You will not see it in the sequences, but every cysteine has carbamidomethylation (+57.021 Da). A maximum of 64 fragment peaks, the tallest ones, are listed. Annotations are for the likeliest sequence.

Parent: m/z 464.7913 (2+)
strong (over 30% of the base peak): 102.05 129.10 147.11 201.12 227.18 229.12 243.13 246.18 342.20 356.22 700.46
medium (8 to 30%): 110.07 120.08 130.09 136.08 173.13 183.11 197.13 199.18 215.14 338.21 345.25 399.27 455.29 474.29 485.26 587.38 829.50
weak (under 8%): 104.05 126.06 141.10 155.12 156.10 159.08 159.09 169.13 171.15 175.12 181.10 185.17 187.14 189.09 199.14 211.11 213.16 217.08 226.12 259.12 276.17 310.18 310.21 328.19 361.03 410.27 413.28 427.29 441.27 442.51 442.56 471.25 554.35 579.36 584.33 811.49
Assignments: y1 147.11; y2 246.18; y3 345.25; y4 474.29; y5 587.38; y6 700.46; y7 829.50; b2 229.12; b3 342.20; b4 455.29; b5 584.33; y1-H2O 129.10; y1-NH3 130.09; y7-H2O 811.49; b2-H2O 211.11; a2 201.12; a4 427.29; VV-CO internal 171.15; VV internal 199.14; IL-CO internal 199.18; EI-CO internal 215.14; IL internal 227.18; EI internal 243.13; EVV-H2O internal 310.18; EVV internal 328.19; EIL-H2O internal 338.21; EIL internal 356.22; LEVV internal 441.27; EILE internal 485.26
Sequences that fit: {"VEILEVVK": 0.99}
PTMs: none | Molecular formula: C43H77N9O13 | Calculated mass: 927.5641 Da | Precursor mass error: +4.3 ppm | Matched intensity: 76% | Backbone bonds with an ion: 7 of 7 | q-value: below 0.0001 | Protein: Electron transfer flavoprotein subunit alpha (etfA, A0A0B7GWC8) | Measured neutral mass: 927.568 Da | Residues whose order the peaks leave open: none

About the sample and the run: Recorded for this sample: material: cell pellet. Enzyme used for proteolysis: trypsin. Spectra from Q Exactive.